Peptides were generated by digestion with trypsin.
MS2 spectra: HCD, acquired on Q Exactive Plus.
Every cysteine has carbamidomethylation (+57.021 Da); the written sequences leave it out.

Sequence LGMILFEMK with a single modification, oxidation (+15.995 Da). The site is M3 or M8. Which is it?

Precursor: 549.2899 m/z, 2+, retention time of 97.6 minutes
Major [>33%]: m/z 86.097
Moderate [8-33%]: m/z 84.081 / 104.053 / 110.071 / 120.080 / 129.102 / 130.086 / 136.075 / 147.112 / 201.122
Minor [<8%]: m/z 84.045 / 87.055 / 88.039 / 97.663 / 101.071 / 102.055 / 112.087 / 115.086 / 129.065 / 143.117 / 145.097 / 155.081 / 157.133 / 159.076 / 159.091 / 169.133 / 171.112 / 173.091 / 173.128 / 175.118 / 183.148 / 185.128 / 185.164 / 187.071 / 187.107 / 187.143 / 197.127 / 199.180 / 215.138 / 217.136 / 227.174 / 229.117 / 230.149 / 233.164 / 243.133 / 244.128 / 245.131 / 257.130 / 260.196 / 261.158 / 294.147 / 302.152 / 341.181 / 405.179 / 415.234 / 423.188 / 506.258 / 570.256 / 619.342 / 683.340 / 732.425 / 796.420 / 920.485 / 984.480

y2 at 294.147, b3 at 302.152 and y5 at 683.340: consistent with M8, not with M3. It sits on M8: LGMILFEM[Oxidation]K.

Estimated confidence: near certain
Assignments:
147.112 y1
294.147 y2
423.188 y3
570.256 y4
683.340 y5
796.420 y6
984.480 y8
171.112 b2
302.152 b3
415.234 b4
129.102 y1-18
130.086 y1-17
230.149 y2-64
405.179 y3-18
506.258 y4-64
619.342 y5-64
732.425 y6-64
920.485 y8-64
143.117 a2
199.180 internal IL-28
217.136 internal MI-28
227.174 internal IL
233.164 internal LF-28
245.131 internal MI
261.158 internal LF
84.045 immonium E-18
84.081 immonium K-17
86.097 immonium L/I
102.055 immonium E
104.053 immonium M
120.080 immonium F